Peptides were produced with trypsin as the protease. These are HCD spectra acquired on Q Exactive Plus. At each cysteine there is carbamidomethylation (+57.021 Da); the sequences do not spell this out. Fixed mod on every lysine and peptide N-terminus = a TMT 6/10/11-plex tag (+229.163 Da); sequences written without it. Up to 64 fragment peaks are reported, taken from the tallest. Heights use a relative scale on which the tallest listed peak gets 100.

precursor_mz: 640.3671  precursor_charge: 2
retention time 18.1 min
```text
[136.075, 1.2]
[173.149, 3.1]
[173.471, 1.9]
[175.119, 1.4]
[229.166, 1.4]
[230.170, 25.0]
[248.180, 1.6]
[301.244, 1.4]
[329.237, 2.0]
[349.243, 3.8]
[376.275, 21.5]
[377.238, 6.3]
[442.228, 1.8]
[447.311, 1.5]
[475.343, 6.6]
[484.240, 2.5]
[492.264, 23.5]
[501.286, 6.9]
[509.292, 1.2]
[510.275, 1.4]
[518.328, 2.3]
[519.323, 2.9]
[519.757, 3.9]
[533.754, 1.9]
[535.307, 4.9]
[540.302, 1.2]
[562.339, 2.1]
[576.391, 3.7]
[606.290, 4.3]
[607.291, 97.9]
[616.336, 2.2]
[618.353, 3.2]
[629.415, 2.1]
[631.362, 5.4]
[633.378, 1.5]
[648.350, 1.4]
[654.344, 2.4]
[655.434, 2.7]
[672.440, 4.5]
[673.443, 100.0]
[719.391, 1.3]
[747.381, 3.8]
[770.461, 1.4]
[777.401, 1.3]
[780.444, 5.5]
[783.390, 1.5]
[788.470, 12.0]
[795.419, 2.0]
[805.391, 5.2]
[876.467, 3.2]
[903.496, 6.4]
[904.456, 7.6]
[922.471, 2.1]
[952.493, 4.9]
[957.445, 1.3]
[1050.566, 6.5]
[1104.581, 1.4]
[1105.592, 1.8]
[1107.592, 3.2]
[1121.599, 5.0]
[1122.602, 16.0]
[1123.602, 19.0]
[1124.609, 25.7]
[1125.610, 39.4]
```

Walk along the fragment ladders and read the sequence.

The precursor at m/z 640.3671, charge 2+, has a neutral mass of 1278.720 Da.

The y series is read from the C-terminus and starts from water plus a proton (19.018):
y1 376.275: +357.257 = K(+229.16)
y2 475.343: +99.068 = V
y3 576.391: +101.048 = T
y4 673.443: +97.052 = P
y5 788.470: +115.027 = D
y6 903.496: +115.026 = D
Between the last y ion and the whole peptide (MH+): 376.23 = F with the terminal +229.16

b ions read from the N-terminal end; the starting point is a proton (1.007):
b1 377.238: +376.231 = F with the terminal +229.16
b2 492.264: +115.026 = D
b3 607.291: +115.027 = D
b5 805.391: +198.100 = perhaps P + T (order unknown)
b6 904.456: +99.065 = V
End of the b ladder to MH+ - H2O: 357.26 = K(+229.16)

The peptide comes out as FDDPTVK, calculated mass 1278.723 Da.

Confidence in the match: 99%
Identified fragments: 230.170 is tag ion, 349.243 is a1, 376.275 is y1, 377.238 is b1, 475.343 is y2, 492.264 is b2, 576.391 is y3, 607.291 is b3, 631.362 is p-H2O^2, 655.434 is y4-H2O, 673.443 is y4, 770.461 is y5-H2O, 777.401 is a5, 788.470 is y5, 805.391 is b5, 876.467 is a6, 903.496 is y6, 904.456 is b6